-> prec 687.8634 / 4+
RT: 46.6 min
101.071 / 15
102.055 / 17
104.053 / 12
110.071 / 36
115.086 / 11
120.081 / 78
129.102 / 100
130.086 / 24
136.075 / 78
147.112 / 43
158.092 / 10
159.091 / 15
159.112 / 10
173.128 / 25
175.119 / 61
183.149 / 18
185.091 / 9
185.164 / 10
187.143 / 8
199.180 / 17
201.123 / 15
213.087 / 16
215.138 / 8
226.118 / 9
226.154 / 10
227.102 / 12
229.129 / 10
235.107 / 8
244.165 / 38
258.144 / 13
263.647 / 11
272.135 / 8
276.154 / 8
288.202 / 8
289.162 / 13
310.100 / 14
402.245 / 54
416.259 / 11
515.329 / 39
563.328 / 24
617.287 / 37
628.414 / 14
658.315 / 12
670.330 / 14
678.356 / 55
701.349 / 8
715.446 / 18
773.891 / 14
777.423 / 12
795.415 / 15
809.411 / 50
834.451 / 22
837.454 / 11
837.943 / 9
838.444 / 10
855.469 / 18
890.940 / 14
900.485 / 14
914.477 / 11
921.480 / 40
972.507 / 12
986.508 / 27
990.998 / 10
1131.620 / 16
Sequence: VLRPGSSASLTC(cys)VAPLSGVDFQLRR - 35%
Identified fragments:
m/z 120.081: immonium F
m/z 175.119: y1
m/z 834.451: y6
m/z 855.469: b9
m/z 101.071: immonium Q
m/z 890.940: y15 2+
m/z 837.454: b9-H2O
m/z 185.164: a2
m/z 838.444: b9-NH3
m/z 158.092: y1-NH3
m/z 990.998: y17 2+

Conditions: Cleavage enzyme: trypsin. Mass spectrometer: Q Exactive HF-X.